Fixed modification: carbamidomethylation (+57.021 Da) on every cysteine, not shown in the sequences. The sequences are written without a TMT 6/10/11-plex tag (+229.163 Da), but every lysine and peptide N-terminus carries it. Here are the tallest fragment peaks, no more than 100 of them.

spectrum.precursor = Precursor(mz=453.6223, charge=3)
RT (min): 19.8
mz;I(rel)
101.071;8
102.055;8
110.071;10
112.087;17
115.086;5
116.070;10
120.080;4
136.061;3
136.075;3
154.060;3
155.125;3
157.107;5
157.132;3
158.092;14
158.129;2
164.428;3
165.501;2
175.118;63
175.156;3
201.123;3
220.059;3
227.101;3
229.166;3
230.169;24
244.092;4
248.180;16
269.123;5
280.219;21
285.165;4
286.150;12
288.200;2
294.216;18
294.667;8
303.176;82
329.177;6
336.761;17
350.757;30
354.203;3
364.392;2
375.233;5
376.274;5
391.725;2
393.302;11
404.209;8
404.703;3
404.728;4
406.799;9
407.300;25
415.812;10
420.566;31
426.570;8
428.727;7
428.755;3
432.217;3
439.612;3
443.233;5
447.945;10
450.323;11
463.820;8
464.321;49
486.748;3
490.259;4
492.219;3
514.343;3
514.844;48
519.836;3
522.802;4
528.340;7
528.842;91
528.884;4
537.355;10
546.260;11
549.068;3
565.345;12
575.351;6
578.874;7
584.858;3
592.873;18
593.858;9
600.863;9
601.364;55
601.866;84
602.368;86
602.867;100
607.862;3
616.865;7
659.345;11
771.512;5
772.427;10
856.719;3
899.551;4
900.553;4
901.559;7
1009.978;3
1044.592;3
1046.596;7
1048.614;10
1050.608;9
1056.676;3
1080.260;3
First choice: KLLNEQR
Assignment confidence: confident
Modified residues: only the fixed ones
Intensity explained: 39%
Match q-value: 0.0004
Observed mass: 1357.845 Da
Order not shown by the fragments: none
Assigned peaks: y1 +R 175.118 | y2 +Q 303.176 | y3 +E 432.217 | y4 +N 546.260 | y5 +L 659.345 | y6 +L 772.427 | b1++ +K 294.216 | b2++ +L 350.757 | b3++ +L 407.300 | b4++ +N 464.321 | b5 +E 1056.676 | b5++ 528.842 | b6++ +Q 592.873 | y1-H2O 157.107 | y1-NH3 158.092 | y2-H2O 285.165 | y2-NH3 286.150 | b5-H2O++ 519.836 | precursor-NH3+++ 447.945 | Imm-Q 101.071 | Imm-E 102.055 | Imm-R-NH3 112.087 | cleaved tag 230.169

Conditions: Origin (species): Danio rerio. The sample: material: liver; extract: IMAC phosphopeptide enrichment; tmt mix: wild type and elovl6 knockout livers. The peptides come from proteins digested with trypsin. For these measurements the instrument was Q Exactive Plus and fragmentation was done by HCD.